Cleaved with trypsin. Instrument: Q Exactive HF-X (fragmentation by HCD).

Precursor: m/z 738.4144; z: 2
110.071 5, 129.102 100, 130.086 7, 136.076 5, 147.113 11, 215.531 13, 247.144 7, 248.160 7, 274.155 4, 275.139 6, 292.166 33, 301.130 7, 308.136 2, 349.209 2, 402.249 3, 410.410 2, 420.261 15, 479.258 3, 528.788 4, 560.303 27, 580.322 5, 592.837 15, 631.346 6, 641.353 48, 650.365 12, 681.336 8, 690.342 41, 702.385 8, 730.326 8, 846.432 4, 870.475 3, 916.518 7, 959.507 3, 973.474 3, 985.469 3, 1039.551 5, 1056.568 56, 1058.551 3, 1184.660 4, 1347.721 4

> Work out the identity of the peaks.
147.113 -> y_1, 248.160 -> y_2, 349.209 -> y_3, 560.303 -> y_5, 631.346 -> y_6, 846.432 -> y_8, 959.507 -> y_9, 1056.568 -> y_10, 528.788 -> y_10 2+, 1184.660 -> y_11, 592.837 -> y_11 2+, 1347.721 -> y_12, 292.166 -> b_2, 420.261 -> b_3, 916.518 -> b_8, 129.102 -> y_1-H2O, 130.086 -> y_1-NH3, 1039.551 -> y_10-NH3, 274.155 -> b_2-H2O, 275.139 -> b_2-NH3, 402.249 -> b_3-H2O, 136.076 -> Imm-Y

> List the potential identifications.
KYKPLNTAPNTTK
Conf.: firm
Next best: none in contention

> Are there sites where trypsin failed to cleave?
1: after K1.

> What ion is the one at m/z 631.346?
Assignment for m/z 631.346: y_6, i.e. the last 6 residues (APNTTK), charge 1+.

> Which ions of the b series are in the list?
b2, b3 and b8.